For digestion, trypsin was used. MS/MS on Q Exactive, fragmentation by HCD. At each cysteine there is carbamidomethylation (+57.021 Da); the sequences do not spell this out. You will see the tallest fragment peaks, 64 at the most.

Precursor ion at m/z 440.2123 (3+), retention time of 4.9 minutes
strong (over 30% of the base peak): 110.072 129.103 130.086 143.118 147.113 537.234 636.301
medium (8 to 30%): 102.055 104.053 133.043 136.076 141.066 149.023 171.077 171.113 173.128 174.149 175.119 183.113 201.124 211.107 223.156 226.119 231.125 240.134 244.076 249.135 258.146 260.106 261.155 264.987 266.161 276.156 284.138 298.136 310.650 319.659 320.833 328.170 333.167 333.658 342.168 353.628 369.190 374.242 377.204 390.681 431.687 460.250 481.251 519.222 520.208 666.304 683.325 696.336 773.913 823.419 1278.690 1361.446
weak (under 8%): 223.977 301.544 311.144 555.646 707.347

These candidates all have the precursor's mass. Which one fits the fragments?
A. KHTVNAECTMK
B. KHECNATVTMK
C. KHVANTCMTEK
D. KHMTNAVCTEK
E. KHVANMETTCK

The answer is D. b and y ions matched to peaks: 2 for A, 2 for B, 4 for C, 9 for D and 2 for E.

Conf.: firm
Peaks accounted for: y1 at 147.113, y2 at 276.156, y3 at 377.204, y4 at 537.234, y5 at 636.301, y6 at 707.347, b2 at 266.161, b6 at 683.325, b6++ at 342.168, y1-H2O at 129.103, y1-NH3 at 130.086, y2-H2O at 258.146, y4-H2O at 519.222, y4-NH3 at 520.208, b2-NH3 at 249.135, b5-NH3++ at 298.136, b6-NH3 at 666.304, b6-H2O++ at 333.167, b6-NH3++ at 333.658, int(AV-CO) at 143.118, int(AV) at 171.113, int(VC) at 260.106, imm. E at 102.055, imm. M at 104.053, imm. H at 110.072, imm. C(cam) at 133.043